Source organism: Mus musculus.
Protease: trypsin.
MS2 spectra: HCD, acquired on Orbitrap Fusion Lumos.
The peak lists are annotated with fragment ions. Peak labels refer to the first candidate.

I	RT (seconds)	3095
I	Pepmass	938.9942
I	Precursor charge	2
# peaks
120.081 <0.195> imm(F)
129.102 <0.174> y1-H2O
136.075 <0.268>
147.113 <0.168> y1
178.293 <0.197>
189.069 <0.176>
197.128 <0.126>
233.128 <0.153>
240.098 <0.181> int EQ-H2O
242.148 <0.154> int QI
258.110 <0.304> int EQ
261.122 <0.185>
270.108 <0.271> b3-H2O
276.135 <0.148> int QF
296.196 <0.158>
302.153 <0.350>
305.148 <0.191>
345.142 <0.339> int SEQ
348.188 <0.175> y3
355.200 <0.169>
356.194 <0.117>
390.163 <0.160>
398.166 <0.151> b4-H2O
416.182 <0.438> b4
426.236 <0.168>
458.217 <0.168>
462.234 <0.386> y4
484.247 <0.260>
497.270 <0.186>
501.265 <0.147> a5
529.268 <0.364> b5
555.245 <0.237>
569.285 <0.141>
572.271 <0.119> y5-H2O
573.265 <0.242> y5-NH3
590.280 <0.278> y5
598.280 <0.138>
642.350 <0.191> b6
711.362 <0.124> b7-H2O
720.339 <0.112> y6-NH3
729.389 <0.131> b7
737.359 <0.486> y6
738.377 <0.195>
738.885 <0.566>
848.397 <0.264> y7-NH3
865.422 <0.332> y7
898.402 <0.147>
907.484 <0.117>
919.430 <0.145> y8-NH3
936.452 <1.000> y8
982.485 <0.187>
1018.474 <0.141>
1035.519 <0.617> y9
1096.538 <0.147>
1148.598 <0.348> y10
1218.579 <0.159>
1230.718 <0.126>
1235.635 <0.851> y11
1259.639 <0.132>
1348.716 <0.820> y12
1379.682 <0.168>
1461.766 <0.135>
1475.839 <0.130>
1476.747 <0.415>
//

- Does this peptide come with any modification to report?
  None to report.

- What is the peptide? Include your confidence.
  1) ASEQILSLVAQFQNNSK (99%)

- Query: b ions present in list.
  b4, b5, b6 and b7.

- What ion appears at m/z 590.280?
  It is y5 at m/z 590.280: the last 5 residues (QNNSK), charge 1+.

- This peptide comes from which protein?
  Malonyl-CoA decarboxylase, mitochondrial (Mlycd, Q99J39), residues 475 to 491.

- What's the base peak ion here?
  m/z 936.452 is identified as y8, representing the last 8 residues (AQFQNNSK), charge 1+.